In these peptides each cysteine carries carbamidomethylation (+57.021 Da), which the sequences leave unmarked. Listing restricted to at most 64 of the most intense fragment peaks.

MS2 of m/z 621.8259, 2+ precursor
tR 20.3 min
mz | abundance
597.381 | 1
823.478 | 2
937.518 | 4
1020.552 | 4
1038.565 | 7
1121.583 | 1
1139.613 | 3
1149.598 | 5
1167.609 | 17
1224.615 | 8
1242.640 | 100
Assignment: PKRKSPENTEG - 0.99
Theoretical neutral mass: 1241.6364 Da
Error: +0.7 ppm
Explained intensity: 94%
Cleavages seen: 5 of 10
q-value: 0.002
Taxon: Homo sapiens
Observed mass: 1241.637 Da
Peak annotations:
precursor	1242.640
b10	1167.609
b9	1038.565
b10-H2O	1149.598
b9-H2O	1020.552
b8	937.518
a10	1139.613
b7	823.478
b5	597.381

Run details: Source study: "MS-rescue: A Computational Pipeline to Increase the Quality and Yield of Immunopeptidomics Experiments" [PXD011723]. Sample source (organism): Homo sapiens. Recorded for this sample: strain: Jurkat; material: cells; health: T-cell acute lymphoblastic leukemia; treatment: lysis with sodium deoxycholate; dose: 0.25% (w/v); extract: HLA class I immunoprecipitation (W6/32); fraction: pooled even fractions. The peptides were measured without protease digestion. Spectra from Orbitrap Fusion Lumos.